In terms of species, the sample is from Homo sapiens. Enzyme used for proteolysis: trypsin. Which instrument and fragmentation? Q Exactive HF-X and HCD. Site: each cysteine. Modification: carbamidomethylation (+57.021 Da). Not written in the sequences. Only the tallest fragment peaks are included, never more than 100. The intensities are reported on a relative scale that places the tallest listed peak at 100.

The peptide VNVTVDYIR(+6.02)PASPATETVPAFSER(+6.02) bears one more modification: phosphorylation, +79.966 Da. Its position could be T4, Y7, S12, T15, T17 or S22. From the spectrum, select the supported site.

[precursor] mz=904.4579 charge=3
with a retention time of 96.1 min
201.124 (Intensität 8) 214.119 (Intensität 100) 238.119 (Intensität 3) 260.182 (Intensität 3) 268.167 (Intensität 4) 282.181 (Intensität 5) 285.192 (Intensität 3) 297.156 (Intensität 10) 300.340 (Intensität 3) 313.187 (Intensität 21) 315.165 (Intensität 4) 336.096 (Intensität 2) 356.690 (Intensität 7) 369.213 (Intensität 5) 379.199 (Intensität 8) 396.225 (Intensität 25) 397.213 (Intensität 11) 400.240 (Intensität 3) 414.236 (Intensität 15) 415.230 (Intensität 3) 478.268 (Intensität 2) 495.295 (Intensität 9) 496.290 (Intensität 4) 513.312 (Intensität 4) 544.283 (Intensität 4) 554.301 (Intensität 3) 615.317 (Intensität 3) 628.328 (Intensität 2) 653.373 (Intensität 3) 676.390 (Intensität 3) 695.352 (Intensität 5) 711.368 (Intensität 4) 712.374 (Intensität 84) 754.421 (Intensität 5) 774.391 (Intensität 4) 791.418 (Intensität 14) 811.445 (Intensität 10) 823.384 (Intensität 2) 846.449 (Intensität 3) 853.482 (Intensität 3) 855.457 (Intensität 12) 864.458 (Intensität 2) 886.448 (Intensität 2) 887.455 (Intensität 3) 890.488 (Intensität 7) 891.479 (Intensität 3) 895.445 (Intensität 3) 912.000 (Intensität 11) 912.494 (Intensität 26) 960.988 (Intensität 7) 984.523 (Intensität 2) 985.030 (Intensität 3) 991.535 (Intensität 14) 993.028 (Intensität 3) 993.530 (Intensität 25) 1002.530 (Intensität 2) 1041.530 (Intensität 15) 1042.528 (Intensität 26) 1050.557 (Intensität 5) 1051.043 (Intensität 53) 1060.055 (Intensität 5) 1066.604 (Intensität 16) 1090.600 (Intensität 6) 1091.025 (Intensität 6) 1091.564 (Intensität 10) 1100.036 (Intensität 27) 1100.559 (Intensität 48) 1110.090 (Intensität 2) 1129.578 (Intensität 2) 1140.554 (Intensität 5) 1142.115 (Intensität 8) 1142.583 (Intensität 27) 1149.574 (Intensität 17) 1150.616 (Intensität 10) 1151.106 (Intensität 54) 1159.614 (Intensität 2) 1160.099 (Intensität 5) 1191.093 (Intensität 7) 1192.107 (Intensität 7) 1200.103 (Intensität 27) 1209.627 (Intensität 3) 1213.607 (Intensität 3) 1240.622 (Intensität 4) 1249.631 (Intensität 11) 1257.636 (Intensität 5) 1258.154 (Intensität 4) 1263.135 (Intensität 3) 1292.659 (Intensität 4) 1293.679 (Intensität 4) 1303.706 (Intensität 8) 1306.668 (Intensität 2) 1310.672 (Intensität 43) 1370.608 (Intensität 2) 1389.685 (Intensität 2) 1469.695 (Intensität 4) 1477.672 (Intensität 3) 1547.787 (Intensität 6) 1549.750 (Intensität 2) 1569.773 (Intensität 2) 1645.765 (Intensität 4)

Site assignment: S12 (VNVTVDYIR(+6.02)PAS(+79.97)PATETVPAFSER(+6.02)). There is a fit between y10+ at 1142.583, y11+ at 1213.607 and y12+ at 1310.672 and S12, and none between y10+ at 1142.583, y11+ at 1213.607 and y12+ at 1310.672 and T15. Putting the modification on S12 matches y17++ at 960.988, b9+ at 1066.604 and y15+ at 1645.765; putting it on Y7 does not. With the modification on S12 there is a fit to y8+ at 912.494, y10+ at 1142.583 and y12+ at 1310.672; with it on T17 there is not.

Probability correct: 99%
Fragment ions: 397.213 = y3+, 544.283 = y4+, 615.317 = y5+, 712.374 = y6+, 356.690 = y6++, 811.445 = y7+, 912.494 = y8+, 1041.530 = y9+, 1142.583 = y10+, 1213.607 = y11+, 1310.672 = y12+, 1477.672 = y13+, 1645.765 = y15+, 823.384 = y15++, 960.988 = y17++, 1042.528 = y18++, 1100.036 = y19++, 1149.574 = y20++, 1200.103 = y21++, 1249.631 = y22++, 1306.668 = y23++, 214.119 = b2+, 313.187 = b3+, 414.236 = b4+, 513.312 = b5+, 628.328 = b6+, 1066.604 = b9+, 1569.773 = b14+, 379.199 = y3-H2O+, 695.352 = y6-NH3+, 1292.659 = y12-H2O+, 1547.787 = y15-H3PO4+, 774.391 = y15-H3PO4++, 855.457 = y16-H3PO4++, 912.000 = y17-H3PO4++, 993.530 = y18-H3PO4++, 1051.043 = y19-H3PO4++, 1091.025 = y19-H2O++, 1140.554 = y20-H2O++, 1151.106 = y21-H3PO4++, 1191.093 = y21-H2O++, 1240.622 = y22-H2O++, 396.225 = b4-H2O+, 495.295 = b5-H2O+, 887.455 = b8-NH3+, 1303.706 = b12-H3PO4+, 285.192 = a3+, 201.124 = internal VT, 260.182 = internal R(+6.02)P, 268.167 = internal VPA, 297.156 = internal NVT-H2O, 315.165 = internal NVT, 336.096 = internal PAS(+79.97), 369.213 = internal TVPA, 554.301 = internal DYIR(+6.02)